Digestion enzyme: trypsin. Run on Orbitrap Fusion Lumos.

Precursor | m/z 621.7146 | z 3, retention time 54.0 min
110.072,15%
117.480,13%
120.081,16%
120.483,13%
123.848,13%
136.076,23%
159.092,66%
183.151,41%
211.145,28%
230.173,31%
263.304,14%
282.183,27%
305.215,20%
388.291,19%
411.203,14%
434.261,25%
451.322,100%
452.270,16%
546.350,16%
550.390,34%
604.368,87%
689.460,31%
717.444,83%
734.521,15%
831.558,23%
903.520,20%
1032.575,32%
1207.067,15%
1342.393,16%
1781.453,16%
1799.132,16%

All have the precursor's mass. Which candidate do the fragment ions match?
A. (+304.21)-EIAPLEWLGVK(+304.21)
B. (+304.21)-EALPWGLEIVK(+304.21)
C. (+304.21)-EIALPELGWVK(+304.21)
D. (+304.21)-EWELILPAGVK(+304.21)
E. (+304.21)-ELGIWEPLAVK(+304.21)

Which one? E, (+304.21)-ELGIWEPLAVK(+304.21). Matched b and y ion counts: 3 for A, 3 for B, 3 for C, 3 for D and 9 for E.

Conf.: 99%
Labelled peaks:
451.322	y(1)
604.368	b(3)
717.444	b(4)
159.092	immonium W
183.151	internal PL-28
550.390	y(2)
1032.575	b(6)
211.145	internal PL
282.183	internal PLA
434.261	b(1)
831.558	y(5)
305.215	cleaved tag
903.520	b(5)
734.521	y(4)